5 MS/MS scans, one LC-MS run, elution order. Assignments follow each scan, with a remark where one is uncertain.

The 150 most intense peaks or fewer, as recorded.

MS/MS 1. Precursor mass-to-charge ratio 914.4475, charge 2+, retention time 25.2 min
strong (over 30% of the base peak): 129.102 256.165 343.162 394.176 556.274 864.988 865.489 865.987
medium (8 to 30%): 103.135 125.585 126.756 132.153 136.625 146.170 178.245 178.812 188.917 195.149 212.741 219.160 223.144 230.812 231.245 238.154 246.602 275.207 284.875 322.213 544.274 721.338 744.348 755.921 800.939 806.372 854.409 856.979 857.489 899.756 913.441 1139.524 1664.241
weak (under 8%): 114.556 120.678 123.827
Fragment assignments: nothing assigned
Best hit: no reliable match

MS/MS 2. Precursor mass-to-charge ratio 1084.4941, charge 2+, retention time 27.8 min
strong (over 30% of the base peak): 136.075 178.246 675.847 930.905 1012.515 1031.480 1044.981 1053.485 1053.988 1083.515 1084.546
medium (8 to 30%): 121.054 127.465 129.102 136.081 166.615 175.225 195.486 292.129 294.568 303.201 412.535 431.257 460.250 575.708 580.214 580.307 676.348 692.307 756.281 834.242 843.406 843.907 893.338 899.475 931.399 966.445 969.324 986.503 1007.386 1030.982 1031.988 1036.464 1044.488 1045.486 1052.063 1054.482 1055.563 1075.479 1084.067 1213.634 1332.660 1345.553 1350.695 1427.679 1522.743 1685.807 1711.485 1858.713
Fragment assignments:
292.13	b3 +AGY
756.28	b7
893.34	b8 +H
1007.39	b9 +N
129.10	y1-18
1031.48	y10-17
1075.48	p-18(2+)
136.08	immonium Y
Best hit: AGYEYGDHNLSHFTMGAGIK
Confidence: possible, 40%

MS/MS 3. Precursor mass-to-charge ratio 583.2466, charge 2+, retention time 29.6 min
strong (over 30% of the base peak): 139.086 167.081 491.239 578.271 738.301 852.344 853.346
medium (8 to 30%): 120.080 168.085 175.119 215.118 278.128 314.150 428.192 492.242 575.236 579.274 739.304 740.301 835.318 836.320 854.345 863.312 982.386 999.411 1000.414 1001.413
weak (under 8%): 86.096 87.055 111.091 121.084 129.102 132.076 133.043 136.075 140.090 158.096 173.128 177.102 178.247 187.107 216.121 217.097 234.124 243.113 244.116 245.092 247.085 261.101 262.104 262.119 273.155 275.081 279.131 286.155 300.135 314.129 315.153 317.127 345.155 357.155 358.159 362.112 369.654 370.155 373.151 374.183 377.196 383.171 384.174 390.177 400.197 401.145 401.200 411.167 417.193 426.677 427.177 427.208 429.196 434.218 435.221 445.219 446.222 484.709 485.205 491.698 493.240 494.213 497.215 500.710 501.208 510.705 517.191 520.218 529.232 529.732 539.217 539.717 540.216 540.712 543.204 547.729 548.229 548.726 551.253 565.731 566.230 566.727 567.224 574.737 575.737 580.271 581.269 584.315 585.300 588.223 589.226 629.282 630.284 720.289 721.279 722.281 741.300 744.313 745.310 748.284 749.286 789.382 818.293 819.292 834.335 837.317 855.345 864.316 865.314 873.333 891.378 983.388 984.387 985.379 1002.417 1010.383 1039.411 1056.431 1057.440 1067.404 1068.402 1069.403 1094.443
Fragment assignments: nothing assigned
Best hit: unknown

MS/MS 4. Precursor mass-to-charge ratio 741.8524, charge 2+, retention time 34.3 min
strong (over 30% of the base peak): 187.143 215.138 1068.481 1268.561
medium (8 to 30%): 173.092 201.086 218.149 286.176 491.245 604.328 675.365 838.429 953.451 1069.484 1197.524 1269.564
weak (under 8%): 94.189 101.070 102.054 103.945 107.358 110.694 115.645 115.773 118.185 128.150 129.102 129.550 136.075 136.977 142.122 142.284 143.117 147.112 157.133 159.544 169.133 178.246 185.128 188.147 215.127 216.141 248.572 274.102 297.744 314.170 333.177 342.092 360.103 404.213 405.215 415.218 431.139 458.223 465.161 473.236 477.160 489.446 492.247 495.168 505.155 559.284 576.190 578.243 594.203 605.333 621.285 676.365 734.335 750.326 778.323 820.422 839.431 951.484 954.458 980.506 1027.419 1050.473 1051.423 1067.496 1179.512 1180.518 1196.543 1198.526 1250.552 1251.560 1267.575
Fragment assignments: nothing assigned
Best hit: not identified
Seems to contain ions of: TLAENDYALSADAK, charge 2, m/z 741.36; its peaks: y1 147.11, b2 215.14, y2 218.15, b3 286.18, y3 333.18, y4 404.21, b4 415.22, y5 491.25, y6 604.33, y7 675.37, y8 838.43, y9 953.45, y10 1067.50, y11 1196.54, y12 1267.58

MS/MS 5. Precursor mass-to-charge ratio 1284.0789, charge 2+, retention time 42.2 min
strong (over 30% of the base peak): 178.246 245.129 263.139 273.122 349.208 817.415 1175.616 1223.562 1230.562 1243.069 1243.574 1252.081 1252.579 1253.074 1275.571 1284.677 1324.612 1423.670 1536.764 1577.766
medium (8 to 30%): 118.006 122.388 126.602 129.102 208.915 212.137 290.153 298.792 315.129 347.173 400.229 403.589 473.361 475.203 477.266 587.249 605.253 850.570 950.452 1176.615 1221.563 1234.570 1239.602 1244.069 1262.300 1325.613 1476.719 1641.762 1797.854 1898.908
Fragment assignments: nothing assigned
Best hit: no peptide assigned
Seems to contain ions of: YAVENNNNLLVTGYADSATGTPQR, charge 2, m/z 1284.62; its peaks: y3 400.23, y8 817.42, y12 1223.56, y13 1324.61, y15 1536.76

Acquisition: The sample was taken from Prevotella intermedia ATCC 25611 = DSM 20706. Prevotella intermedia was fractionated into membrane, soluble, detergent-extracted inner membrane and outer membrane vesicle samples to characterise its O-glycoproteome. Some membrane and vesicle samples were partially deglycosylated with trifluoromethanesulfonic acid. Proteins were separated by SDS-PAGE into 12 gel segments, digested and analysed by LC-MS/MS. Sample conditions: strain: ATCC 25611. Peptides were generated by digestion with trypsin. Tandem mass spectra were obtained on Orbitrap Fusion Lumos.